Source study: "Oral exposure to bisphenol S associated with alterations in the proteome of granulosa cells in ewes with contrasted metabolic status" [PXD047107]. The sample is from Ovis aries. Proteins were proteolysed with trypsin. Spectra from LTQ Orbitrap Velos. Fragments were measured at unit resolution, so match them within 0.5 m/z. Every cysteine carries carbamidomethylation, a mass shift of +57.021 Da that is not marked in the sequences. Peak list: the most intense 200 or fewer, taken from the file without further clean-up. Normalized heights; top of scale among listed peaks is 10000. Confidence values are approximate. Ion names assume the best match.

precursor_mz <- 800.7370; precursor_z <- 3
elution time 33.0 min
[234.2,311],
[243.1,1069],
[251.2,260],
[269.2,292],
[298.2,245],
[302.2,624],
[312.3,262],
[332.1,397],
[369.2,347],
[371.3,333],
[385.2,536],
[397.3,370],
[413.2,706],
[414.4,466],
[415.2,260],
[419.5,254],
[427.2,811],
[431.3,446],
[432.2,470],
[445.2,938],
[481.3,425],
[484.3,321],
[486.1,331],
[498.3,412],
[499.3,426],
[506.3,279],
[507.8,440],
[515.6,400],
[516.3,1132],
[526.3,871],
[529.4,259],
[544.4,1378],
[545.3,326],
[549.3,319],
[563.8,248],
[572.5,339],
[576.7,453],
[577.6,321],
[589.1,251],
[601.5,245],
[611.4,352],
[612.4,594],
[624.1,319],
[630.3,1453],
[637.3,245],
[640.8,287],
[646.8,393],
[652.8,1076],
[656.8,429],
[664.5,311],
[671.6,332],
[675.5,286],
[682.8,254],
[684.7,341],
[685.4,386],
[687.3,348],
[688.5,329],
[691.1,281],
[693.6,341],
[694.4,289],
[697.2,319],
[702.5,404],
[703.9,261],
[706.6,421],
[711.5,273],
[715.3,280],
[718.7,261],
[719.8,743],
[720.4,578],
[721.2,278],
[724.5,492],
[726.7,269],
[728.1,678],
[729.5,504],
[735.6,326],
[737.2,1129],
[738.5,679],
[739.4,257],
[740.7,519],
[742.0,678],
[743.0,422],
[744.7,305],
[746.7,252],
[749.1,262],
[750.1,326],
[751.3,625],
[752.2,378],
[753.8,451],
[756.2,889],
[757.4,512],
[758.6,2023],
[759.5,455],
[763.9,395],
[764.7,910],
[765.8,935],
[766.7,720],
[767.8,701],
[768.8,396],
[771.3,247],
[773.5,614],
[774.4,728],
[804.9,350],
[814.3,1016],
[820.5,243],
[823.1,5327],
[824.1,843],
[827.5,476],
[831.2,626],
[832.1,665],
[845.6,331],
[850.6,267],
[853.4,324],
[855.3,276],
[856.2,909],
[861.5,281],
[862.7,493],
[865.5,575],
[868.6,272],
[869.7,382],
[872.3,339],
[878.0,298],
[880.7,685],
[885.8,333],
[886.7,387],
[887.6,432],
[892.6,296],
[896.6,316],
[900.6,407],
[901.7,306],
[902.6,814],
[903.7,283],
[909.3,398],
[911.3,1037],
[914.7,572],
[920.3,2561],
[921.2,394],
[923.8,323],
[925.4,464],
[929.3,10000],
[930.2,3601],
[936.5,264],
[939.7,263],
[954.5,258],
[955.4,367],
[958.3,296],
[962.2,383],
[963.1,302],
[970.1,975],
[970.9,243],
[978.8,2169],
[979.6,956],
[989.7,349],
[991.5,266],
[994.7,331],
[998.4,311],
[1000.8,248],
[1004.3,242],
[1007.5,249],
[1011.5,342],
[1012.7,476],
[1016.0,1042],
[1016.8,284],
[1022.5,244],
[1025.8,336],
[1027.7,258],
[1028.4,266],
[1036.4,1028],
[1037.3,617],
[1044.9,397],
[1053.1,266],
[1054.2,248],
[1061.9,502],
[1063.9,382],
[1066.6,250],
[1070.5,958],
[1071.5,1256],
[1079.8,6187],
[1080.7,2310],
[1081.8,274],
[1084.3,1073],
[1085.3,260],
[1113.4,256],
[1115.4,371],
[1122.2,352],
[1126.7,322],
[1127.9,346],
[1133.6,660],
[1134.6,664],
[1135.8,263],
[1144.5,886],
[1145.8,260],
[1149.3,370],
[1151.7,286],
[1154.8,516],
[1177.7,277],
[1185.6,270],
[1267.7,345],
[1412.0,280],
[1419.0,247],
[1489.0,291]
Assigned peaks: 234.2 y2 | 243.1 b2 | 371.3 y3 | 427.2 b4-H2O | 445.2 b4 | 516.3 a5 | 526.3 b5-H2O | 529.4 y5 | 544.4 b5 | 545.3 b5 M+1 | 630.3 y6 | 652.8 y19^3 | 756.2 b7 | 758.6 y7 | 759.5 y7 M+1 | 823.1 y16^2 | 902.6 y9 | 903.7 y9 M+1 | 929.3 y18^2 | 978.8 y19^2 | 1016.0 b20^2 | 1036.4 y20^2 | 1079.8 y21^2 | 1084.3 b21^2 | 1133.6 y12 | 1144.5 y22^2 | 1267.7 b11
Peptide: LESDVPDLREIGSSGSKTSAHSK (confidence 99%)
Formula: C99H166N30O39
Calculated monoisotopic mass: 2399.1928 Da
Explained intensity: 35%
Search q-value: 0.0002
Measured neutral mass: 2399.189 Da
Residues whose order the peaks leave open: P6-D7, L8-I11, G12-S14, G15-S16, S19-A20, S22-K23